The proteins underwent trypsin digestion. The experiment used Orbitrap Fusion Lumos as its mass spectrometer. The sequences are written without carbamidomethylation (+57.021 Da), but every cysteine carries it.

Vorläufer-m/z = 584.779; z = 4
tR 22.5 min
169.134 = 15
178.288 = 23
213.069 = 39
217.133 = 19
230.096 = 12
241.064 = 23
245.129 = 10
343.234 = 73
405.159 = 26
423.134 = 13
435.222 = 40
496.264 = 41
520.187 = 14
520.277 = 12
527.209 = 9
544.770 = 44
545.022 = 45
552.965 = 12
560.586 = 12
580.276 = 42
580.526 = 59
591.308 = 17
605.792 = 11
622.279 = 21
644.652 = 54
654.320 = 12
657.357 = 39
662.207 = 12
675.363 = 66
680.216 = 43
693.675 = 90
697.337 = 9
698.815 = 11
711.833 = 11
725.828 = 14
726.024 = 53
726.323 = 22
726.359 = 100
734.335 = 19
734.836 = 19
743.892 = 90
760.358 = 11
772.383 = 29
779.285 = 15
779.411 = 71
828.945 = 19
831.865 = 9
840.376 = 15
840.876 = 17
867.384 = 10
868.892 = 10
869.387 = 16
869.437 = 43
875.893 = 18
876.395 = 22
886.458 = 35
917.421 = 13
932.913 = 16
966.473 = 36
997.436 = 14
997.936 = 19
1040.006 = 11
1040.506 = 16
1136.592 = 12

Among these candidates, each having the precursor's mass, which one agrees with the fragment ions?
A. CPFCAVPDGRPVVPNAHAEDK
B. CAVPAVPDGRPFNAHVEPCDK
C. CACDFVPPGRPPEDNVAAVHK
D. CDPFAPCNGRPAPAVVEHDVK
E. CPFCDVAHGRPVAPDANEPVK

The peptide is CPFCDVAHGRPVAPDANEPVK (E). The counts of b and y ions that match are 8 for A, 2 for B, 3 for C, 2 for D and 31 for E.

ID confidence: very high, 99%
Ion assignments:
- internal PF-CO, 217.133
- a2, 230.096
- internal PF, 245.129
- y3, 343.234
- b3, 405.159
- internal FCD, 423.134
- y8++, 435.222
- y14+++, 496.264
- internal PFCD, 520.187
- y10++, 520.277
- internal PDANE, 527.209
- y20++++, 544.770
- y20++++ M+1, 545.022
- y16+++, 552.965
- b15+++, 560.586
- prec-H2O++++, 580.276
- prec-NH3++++, 580.526
- y17+++, 591.308
- b17+++, 622.279
- y18+++, 644.652
- y6, 657.357
- b5-H2O, 662.207
- y13++, 675.363
- b5, 680.216
- y19+++, 693.675
- b12++, 698.815
- b13-NH3++, 725.828
- y20+++, 726.024
- b13-NH3++ M+1, 726.323
- y20+++ M+1, 726.359
- b13++, 734.335
- b13++ M+1, 734.836
- y14++, 743.892
- y7, 772.383
- b6, 779.285
- y15++, 779.411
- y16++, 828.945
- b15-NH3++, 831.865
- b15++, 840.376
- b15++ M+1, 840.876
- b16-NH3++, 867.384
- y8, 869.437
- b16++, 875.893
- b16++ M+1, 876.395
- y17++, 886.458
- b17++, 932.913
- y18++, 966.473
- b18++, 997.436
- b18++ M+1, 997.936
- y19++, 1040.006
- y19++ M+1, 1040.506
- y11, 1136.592